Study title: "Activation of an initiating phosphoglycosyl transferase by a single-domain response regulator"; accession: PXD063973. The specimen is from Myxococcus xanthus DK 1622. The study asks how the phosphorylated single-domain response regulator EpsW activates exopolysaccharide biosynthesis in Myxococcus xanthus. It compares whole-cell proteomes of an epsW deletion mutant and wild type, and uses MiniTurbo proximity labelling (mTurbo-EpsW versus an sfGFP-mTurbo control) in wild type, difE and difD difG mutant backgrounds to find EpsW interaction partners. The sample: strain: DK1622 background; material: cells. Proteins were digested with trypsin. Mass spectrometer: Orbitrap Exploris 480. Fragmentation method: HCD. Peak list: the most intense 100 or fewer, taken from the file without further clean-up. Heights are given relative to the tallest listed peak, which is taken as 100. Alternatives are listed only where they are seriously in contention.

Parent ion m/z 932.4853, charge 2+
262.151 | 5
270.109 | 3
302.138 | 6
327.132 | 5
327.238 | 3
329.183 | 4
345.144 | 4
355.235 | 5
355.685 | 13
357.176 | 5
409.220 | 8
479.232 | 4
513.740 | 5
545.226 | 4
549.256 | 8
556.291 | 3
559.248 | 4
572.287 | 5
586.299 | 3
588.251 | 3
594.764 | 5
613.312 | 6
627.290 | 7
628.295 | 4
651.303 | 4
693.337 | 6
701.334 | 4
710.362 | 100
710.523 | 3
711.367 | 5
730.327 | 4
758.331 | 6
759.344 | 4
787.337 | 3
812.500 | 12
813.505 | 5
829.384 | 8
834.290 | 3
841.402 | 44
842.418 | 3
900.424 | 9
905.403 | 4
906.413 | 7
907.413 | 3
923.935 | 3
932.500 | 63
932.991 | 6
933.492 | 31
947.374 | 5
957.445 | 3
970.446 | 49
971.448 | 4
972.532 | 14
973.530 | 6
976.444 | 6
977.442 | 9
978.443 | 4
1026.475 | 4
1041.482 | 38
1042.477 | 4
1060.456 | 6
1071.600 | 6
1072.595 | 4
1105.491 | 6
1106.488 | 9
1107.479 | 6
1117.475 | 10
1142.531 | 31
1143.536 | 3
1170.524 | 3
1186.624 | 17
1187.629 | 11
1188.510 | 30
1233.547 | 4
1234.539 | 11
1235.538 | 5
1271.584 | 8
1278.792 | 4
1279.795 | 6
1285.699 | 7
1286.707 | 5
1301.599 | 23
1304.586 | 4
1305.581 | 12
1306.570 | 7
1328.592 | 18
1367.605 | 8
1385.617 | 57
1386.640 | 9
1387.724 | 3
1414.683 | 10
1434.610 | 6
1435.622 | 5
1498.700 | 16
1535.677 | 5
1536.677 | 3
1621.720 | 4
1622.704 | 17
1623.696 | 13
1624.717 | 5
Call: YSLNTVDVC(cam)PVGALLSR [0.85]
Formula: C81H134N22O26S
Monoisotopic mass: 1862.9560 Da
Error: +0.0 ppm
Explained intensity: 9%
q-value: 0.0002
Protein: NADH dehydrogenase I, G subunit (MXAN_2728, Q1D8S8)
Position in protein: 178-194
Taxon: Myxococcus xanthus
Specificity: one end was not made by the enzyme
Marked peaks: 1186.624 -> y11, 972.532 -> y9, 812.500 -> y8, 1187.629 -> y11 isotope, 1285.699 -> y12, 1071.600 -> y10, 973.530 -> y9 isotope, 813.505 -> y8 isotope, 1286.707 -> y12 isotope, 262.151 -> y2, 1072.595 -> y10 isotope